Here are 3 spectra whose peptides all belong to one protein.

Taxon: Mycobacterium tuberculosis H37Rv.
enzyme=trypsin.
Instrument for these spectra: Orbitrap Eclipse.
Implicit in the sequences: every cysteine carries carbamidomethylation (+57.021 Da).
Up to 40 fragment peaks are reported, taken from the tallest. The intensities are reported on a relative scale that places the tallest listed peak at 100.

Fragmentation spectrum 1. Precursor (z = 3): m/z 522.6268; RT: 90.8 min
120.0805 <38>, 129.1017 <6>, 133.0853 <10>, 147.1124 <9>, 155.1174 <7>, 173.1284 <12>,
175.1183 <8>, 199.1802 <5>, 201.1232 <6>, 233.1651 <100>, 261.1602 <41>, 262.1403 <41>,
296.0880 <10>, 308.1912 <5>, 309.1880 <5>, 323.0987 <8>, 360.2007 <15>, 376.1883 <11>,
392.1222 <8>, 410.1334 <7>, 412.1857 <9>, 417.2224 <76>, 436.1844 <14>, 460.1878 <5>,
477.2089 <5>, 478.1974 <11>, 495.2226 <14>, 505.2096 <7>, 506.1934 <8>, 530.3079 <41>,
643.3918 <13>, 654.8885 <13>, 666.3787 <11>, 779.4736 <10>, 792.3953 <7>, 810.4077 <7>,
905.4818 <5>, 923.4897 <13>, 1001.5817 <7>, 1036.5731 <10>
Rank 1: AGEPPLTGSLLIGGAGR (0.99)
What each peak is:
417.22  y5
530.31  y6
360.20  y4
654.89  y14++
923.49  b10
643.39  y7
1036.57  b11
175.12  y1
1001.58  y11
810.41  b9
792.40  b9-H2O
905.48  b10-H2O

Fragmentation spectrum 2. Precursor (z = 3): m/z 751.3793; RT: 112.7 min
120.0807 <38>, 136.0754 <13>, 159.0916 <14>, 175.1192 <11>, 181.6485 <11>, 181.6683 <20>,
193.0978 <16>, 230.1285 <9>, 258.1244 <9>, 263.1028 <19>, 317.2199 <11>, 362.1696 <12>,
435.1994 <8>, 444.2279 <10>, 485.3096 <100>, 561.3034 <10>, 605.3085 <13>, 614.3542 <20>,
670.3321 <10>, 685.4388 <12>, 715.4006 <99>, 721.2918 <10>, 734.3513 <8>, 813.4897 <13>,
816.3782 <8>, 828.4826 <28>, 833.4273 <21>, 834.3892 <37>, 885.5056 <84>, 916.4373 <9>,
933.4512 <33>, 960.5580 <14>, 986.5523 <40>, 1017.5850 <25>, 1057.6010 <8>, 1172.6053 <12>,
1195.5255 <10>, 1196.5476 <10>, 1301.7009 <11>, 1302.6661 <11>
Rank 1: WADSFGGLVFDATGITEPAGLK (0.99)
What each peak is:
485.31  y5
715.40  y7
885.51  y9
986.55  y10
120.08  immonium F
834.39  b8
933.45  b9
828.48  y8
614.35  y6
263.10  int(FD)
159.09  immonium W
1172.61  y12
362.17  int(VFD)
317.22  y3
1302.67  y13-NH3
721.29  b7
230.13  a2
258.12  b2
1057.60  y11
816.38  b8-H2O

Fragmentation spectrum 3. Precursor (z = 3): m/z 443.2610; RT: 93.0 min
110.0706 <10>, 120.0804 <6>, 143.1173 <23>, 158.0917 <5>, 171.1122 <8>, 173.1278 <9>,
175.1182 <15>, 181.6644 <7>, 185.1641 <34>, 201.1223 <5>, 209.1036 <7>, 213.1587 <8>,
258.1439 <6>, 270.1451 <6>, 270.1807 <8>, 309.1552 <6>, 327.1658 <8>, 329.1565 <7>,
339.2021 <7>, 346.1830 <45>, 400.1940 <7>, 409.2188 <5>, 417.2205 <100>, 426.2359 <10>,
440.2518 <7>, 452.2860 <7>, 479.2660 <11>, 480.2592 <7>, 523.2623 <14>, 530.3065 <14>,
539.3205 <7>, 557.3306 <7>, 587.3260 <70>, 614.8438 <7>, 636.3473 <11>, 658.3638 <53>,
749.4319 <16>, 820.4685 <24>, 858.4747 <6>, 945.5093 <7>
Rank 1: VIGLSSIAGIAGNR (0.99)
What each peak is:
417.22  y4
587.33  y6
658.36  y7
346.18  y3
185.16  a2
143.12  int(IG-CO)
175.12  y1
530.31  y5
173.13  int(LS-CO)
213.16  b2
270.18  b3
171.11  int(IG)
400.19  y4-NH3
539.32  b6-H2O
945.51  y10
557.33  b6
614.84  y13++
329.16  y3-NH3
452.29  b5-H2O
258.14  int(GLS)
858.47  y9
158.09  y1-NH3
201.12  int(LS)

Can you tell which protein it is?
3-oxoacyl-[acyl-carrier-protein] reductase [NADH] (fabG4, I6Y778).

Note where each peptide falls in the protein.
AGEPPLTGSLLIGGAGR (39-55), WADSFGGLVFDATGITEPAGLK (79-100), VIGLSSIAGIAGNR (342-355).

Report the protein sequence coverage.
Residues covered: 53; residues in the protein: 454; coverage: 12%.